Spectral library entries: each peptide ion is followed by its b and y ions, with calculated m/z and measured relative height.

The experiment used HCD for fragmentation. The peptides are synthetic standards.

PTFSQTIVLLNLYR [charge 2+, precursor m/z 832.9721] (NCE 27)
```text
175.119/0.18 y(1)
199.108/0.24 b(2)
338.182/0.18 y(2)
346.176/0.06 b(3)
433.208/0.18 b(4)
451.266/0.06 y(3)
561.267/0.24 b(5)
565.309/0.39 y(4)
662.314/0.21 b(6)
678.393/0.39 y(5)
775.398/0.18 b(7)
791.477/0.58 y(6)
874.467/0.24 b(8)
890.546/1.00 y(7)
987.551/0.09 b(9)
1003.630/0.55 y(8)
1104.678/0.79 y(9)
1232.736/0.27 y(10)
1319.768/0.52 y(11)
1466.837/0.24 y(12)
```

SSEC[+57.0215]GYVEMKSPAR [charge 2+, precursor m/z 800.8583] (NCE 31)
```text
175.119/0.15 y(1)
304.114/0.07 b(3)
343.209/0.48 y(3)
430.241/0.59 y(4)
558.336/0.37 y(5)
649.305/0.44 y(11)++
684.229/0.15 b(6)
689.376/0.59 y(6)
713.826/0.30 y(12)++
757.342/0.30 y(13)++
818.419/1.00 y(7)
917.487/1.00 y(8)
1080.551/0.41 y(9)
1137.572/0.78 y(10)
1297.603/0.48 y(11)
```

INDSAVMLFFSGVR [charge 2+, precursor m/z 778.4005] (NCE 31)
```text
175.119/0.09 y(1)
228.134/0.16 b(2)
331.209/0.06 y(3)
343.161/0.14 b(3)
418.241/0.12 y(4)
430.193/0.04 b(4)
501.230/0.07 b(5)
565.309/0.21 y(5)
600.299/0.04 b(6)
712.378/0.49 y(6)
731.339/0.03 b(7)
825.462/0.48 y(7)
956.502/1.00 y(8)
1055.571/0.65 y(9)
1126.608/0.27 y(10)
1213.640/0.23 y(11)
1328.667/0.32 y(12)
1442.710/0.09 y(13)
```

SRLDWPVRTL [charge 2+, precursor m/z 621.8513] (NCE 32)
```text
132.102/0.03 y(1)
233.150/0.06 y(2)
244.140/0.09 b(2)
378.195/0.05 b(6)++
389.251/0.04 y(3)
472.251/0.91 b(4)
505.780/0.21 b(8)++
556.304/0.06 b(9)++
585.372/0.27 y(5)
658.331/0.19 b(5)
771.451/1.00 y(6)
854.452/0.11 b(7)
886.478/0.12 y(7)
999.562/0.19 y(8)
```

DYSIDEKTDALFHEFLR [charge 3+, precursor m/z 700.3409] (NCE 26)
```text
279.098/0.23 b(2)
351.190/0.24 y(5)++
366.130/0.26 b(3)
424.724/0.26 y(6)++
481.266/0.05 y(7)++
516.785/0.32 y(8)++
564.314/0.23 y(4)
569.749/0.07 b(10)++
624.822/0.08 y(10)++
688.870/0.21 y(11)++
701.373/0.39 y(5)
753.391/0.34 y(12)++
768.354/0.07 b(13)++
810.904/1.00 y(13)++
848.441/0.34 y(6)
867.446/0.38 y(14)++
910.963/0.97 y(15)++
992.494/0.07 y(16)++
1138.490/0.08 b(10)
1251.574/0.07 b(11)
1398.642/0.07 b(12)
```

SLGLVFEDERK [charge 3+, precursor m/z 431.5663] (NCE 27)
```text
147.113/0.02 y(1)
201.123/0.20 b(2)
258.145/0.05 b(3)
303.214/0.05 y(2)
371.229/0.01 b(4)
412.201/0.26 y(6)++
432.257/0.15 y(3)
461.735/0.38 y(7)++
518.277/0.07 y(8)++
546.788/1.00 y(9)++
547.283/0.67 y(4)
603.330/0.05 y(10)++
676.326/0.26 y(5)
823.394/0.56 y(6)
922.463/0.15 y(7)
```

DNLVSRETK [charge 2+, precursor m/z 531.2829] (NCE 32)
```text
147.113/0.44 y(1)
230.077/1.00 b(2)
248.160/0.14 y(2)
343.161/0.31 b(3)
360.206/0.06 y(6)++
416.748/0.21 y(7)++
473.769/0.17 y(8)++
620.336/0.71 y(5)
685.363/0.40 b(6)
719.405/1.00 y(6)
814.405/0.16 b(7)
832.489/0.41 y(7)
915.453/0.15 b(8)
```

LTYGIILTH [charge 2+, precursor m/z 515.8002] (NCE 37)
```text
156.077/0.97 y(1)
215.139/0.41 b(2)
257.124/1.00 y(2)
370.208/0.55 y(3)
435.224/0.17 b(4)
483.293/0.39 y(4)
548.308/0.11 b(5)
596.377/0.09 y(5)
653.398/0.43 y(6)
661.392/0.04 b(6)
816.461/0.21 y(7)
917.509/0.07 y(8)
```

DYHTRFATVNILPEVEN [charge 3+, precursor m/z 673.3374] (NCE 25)
```text
133.061/0.23 y(1)
262.103/0.09 y(2)
361.172/0.03 y(3)
546.267/0.03 b(9)++
587.267/0.14 y(5)
603.289/0.55 b(10)++
659.831/1.00 b(11)++
700.351/0.02 y(6)
716.373/0.82 b(12)++
764.899/0.03 b(13)++
829.420/0.48 b(14)++
870.457/0.02 y(15)++
878.954/0.18 b(15)++
891.411/0.03 b(7)
943.476/0.11 b(16)++
992.458/0.02 b(8)
1091.527/0.06 b(9)
1205.570/0.03 b(10)
1318.654/0.04 b(11)
1431.738/0.08 b(12)
```

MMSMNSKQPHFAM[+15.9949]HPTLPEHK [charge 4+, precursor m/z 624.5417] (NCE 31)
```text
147.113/0.54 y(1)
263.088/0.65 b(2)
284.172/0.81 y(2)
350.120/0.38 b(3)
411.229/0.77 y(7)++
413.214/0.04 y(3)
479.759/0.12 y(8)++
510.267/0.96 y(4)
519.926/0.08 y(13)+++
553.277/0.08 y(9)++
586.754/0.08 b(10)++
588.795/0.08 y(10)++
623.351/0.27 y(5)
634.321/0.12 y(16)+++
662.329/0.27 y(11)++
672.335/0.27 y(17)+++
695.807/0.04 b(12)++
716.016/0.19 y(18)+++
730.859/0.19 y(12)++
745.026/1.00 y(19)+++
769.325/0.12 b(13)++
779.385/0.69 y(13)++
788.706/0.35 y(20)+++
821.452/0.88 y(7)
837.854/0.12 b(14)++
843.414/0.12 y(14)++
907.462/0.12 y(15)++
938.389/0.12 b(8)
950.978/0.12 y(16)++
1007.999/0.12 y(17)++
1041.973/0.08 b(18)++
1176.583/0.08 y(10)
```

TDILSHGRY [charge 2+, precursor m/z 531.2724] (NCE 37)
```text
182.081/0.01 y(1)
217.082/0.74 b(2)
266.635/0.17 y(4)++
310.151/0.19 y(5)++
330.166/0.28 b(3)
338.182/0.07 y(2)
366.693/0.14 y(6)++
395.204/0.28 y(3)
423.235/0.05 y(7)++
440.735/0.02 b(8)++
443.250/0.01 b(4)
480.749/0.02 y(8)++
532.263/0.33 y(4)
619.295/1.00 y(5)
732.379/0.63 y(6)
845.463/0.16 y(7)
960.490/0.05 y(8)
```